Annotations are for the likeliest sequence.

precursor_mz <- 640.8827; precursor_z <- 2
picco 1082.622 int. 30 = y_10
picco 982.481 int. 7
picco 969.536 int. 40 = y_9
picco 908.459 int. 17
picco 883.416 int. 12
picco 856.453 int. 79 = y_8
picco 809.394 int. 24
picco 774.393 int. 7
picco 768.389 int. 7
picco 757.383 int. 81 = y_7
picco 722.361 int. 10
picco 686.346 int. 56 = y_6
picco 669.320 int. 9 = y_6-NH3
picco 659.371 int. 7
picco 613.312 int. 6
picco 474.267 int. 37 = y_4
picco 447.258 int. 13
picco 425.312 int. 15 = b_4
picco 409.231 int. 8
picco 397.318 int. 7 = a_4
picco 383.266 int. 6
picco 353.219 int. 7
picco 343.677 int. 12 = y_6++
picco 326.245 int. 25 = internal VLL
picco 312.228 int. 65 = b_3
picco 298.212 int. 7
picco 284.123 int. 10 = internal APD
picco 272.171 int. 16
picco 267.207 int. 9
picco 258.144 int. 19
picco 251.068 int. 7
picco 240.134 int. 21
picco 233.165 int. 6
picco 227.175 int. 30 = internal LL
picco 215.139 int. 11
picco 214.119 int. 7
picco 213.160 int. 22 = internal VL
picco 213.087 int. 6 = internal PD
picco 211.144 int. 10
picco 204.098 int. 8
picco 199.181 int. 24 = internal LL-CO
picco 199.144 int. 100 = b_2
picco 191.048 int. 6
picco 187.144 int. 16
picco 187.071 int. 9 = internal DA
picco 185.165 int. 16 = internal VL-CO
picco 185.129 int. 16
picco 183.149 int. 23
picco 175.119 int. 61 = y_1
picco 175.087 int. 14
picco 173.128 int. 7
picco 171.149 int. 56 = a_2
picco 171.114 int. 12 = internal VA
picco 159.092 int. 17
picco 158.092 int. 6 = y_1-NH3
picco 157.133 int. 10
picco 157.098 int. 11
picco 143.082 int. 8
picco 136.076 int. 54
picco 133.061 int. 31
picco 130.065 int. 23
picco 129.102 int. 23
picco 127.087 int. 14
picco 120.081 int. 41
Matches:
  VVLLVAPDAVER, firm, 99%
Mods: none; Chemical formula: C58H101N15O17; Protein: Nucleoside diphosphate kinase (PTSG_07351, F2UJ61); Protein positions: 314-325

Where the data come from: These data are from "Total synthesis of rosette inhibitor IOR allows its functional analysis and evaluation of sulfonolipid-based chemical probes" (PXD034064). The proteins were cleaved with trypsin.